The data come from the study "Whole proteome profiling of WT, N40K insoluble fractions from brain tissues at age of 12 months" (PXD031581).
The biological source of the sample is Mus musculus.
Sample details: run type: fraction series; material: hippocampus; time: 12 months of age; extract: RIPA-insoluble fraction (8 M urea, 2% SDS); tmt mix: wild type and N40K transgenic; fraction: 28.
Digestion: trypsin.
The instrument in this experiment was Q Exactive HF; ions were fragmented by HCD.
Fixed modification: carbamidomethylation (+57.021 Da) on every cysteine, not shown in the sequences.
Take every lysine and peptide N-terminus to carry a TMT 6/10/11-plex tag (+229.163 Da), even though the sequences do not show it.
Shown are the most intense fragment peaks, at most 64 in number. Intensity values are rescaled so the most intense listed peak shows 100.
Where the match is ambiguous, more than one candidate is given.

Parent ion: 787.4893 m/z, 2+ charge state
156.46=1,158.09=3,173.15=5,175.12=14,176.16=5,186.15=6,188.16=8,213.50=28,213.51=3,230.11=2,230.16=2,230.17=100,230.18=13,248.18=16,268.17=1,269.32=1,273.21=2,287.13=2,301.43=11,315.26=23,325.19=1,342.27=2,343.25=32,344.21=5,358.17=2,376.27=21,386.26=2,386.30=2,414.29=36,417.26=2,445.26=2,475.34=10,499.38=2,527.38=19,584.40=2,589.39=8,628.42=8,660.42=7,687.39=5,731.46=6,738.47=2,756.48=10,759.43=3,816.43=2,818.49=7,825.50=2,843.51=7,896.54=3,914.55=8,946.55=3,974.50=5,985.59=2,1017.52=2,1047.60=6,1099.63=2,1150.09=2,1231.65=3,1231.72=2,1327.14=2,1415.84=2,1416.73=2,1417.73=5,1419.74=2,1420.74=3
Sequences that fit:
1. IALTQSAANVK | near certain, 99%
Modifications: only the fixed ones | Chemical formula: C64[13C]8H126N16[15N]2O20 | Theoretical neutral mass: 1572.9605 Da | Bond coverage: 10 of 10 | Protein match: Homer protein homolog 2 (Homer2, Q9QWW1) | Location: 171-181 | Protein's organism: Mus musculus | Observed mass: 1572.964 Da | Order not shown by the fragments: none
Marked peaks: {"cleaved tag": 230.17, "b2": 414.29, "b1": 343.25, "a1": 315.26, "y1": 376.27, "b3": 527.38, "b5": 756.48, "y2": 475.34, "b4": 628.42, "b7": 914.55, "y3": 589.39, "y4": 660.42, "b6": 843.51, "y6": 818.49, "y8": 1047.60, "y5": 731.46, "b7-H2O": 896.54, "y7": 946.55, "b6-H2O": 825.50, "a3": 499.38, "b8": 985.59, "internal-QSAA": 358.17, "b9": 1099.63, "a2": 386.30, "y10": 1231.72, "internal-QSA": 287.13, "b5-H2O": 738.47, "internal-TQ": 230.11}
Likely also present: NTIEETGILAER, 2+, precursor 787.94. Ions: y1 175.12, b2 445.26, b4 687.39, y7 759.43, b5 816.43, b7 974.50, y9 1017.52, y11 1231.65